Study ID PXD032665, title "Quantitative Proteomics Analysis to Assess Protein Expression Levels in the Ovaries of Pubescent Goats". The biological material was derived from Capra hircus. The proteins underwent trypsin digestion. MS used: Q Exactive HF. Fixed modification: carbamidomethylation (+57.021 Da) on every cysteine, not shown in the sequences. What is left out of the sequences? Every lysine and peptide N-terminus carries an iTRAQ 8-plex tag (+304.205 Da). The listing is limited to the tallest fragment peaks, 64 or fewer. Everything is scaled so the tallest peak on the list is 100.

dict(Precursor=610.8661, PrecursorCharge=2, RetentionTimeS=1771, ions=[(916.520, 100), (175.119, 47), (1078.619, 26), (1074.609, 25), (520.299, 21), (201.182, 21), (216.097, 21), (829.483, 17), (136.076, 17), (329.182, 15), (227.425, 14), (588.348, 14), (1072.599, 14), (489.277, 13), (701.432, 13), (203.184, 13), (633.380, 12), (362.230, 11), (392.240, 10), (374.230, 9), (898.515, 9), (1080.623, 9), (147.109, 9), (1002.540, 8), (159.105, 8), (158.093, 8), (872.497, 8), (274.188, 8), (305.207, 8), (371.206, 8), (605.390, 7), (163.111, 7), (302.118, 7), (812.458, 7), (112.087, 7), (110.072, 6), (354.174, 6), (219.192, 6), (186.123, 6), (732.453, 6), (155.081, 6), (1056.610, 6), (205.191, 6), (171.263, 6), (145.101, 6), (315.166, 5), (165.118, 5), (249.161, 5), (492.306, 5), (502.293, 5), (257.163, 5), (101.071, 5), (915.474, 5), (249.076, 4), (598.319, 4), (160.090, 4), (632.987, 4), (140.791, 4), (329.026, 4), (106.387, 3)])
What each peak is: 175.119 is y1, 274.188 is y2, 489.277 is y4, 588.348 is y5, 701.432 is y6, 829.483 is y7, 392.240 is b1, 520.299 is b2, 633.380 is b3, 732.453 is b4, 158.093 is y1-NH3, 257.163 is y2-NH3, 371.206 is y3-NH3, 812.458 is y7-NH3, 502.293 is b2-H2O, 492.306 is a2, 605.390 is a3, 315.166 is VTN internal, 101.071 is Q immonium, 112.087 is R-NH3 immonium
Match: SQIVTNVR
How sure: 99%
Close rivals: none found
Molecular formula: C45[13C]7H93N16[15N]O16; Calculated mass: 1219.7191 Da; Intensity explained: 33%; From protein: Heat shock 70 kDa protein 4L (HSPA4L, A0A452FUJ9); Residues: 237-244; Organism: Capra hircus; Residues the ladder does not order: T5-N6